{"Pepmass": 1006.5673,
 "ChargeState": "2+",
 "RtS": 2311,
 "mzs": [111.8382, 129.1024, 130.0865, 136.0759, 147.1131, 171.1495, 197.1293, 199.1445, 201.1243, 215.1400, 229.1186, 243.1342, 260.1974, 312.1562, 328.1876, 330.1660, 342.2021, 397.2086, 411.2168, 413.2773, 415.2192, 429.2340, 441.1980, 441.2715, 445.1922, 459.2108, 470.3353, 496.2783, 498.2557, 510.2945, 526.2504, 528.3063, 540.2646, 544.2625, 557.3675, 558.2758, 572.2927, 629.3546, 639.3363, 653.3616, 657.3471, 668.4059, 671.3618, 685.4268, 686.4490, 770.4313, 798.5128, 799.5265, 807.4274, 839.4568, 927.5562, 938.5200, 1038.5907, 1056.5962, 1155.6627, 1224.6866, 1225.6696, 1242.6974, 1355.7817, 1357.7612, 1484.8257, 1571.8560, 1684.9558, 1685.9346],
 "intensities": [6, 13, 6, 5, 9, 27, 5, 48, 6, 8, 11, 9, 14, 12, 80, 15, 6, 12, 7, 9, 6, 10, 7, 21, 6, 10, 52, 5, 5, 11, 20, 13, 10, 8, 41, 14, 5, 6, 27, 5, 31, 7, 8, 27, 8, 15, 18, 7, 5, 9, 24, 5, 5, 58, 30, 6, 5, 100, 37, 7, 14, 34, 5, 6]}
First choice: VVEISEISVEEIQSPILK, 99%
Modifications: none
Calculated monoisotopic mass: 2011.1089 Da
Explained intensity: 85%
Bond coverage: 15 of 17
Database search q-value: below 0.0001
Observed mass: 2011.120 Da
Peaks accounted for: 129.10 = y1-H2O+, 130.09 = y1-NH3+, 147.11 = y1+, 171.15 = a2+, 199.14 = b2+, 201.12 = int(IS), 215.14 = int(EI-CO), 229.12 = int(VE), 243.13 = int(EI), 260.20 = y2+, 312.16 = int(EIS-H2O), 328.19 = b3+, 330.17 = int(EIS), 342.20 = int(VEI), 413.28 = a4+, 429.23 = int(VEIS), 441.27 = b4+, 445.19 = int(SVEE), 459.21 = int(EISE), 470.34 = y4+, 510.29 = b5-H2O+, 528.31 = b5+, 557.37 = y5+, 629.35 = a6+, 639.34 = b6-H2O+, 657.35 = b6+, 668.41 = y6-NH3+, 685.43 = y6+, 770.43 = b7+, 798.51 = y7+, 839.46 = b8-H2O+, 927.56 = y8+, 938.52 = b9-H2O+, 1038.59 = y9-H2O+, 1056.60 = y9+, 1155.66 = y10+, 1224.69 = y11-H2O+, 1225.67 = y11-NH3+, 1242.70 = y11+, 1355.78 = y12+, 1484.83 = y13+, 1571.86 = y14+, 1684.96 = y15+

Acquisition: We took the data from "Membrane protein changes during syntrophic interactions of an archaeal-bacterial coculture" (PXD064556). Species listed for the study: Nitratidesulfovibrio vulgaris str. Hildenborough and Methanococcus maripaludis S2. Sample conditions: treatment: monoculture; material: whole cells; medium: CCMA medium, anaerobic, 37 °C; time: stationary phase. The peptides come from proteins digested with trypsin. Spectra from Orbitrap Exploris 480, fragmentation method HCD.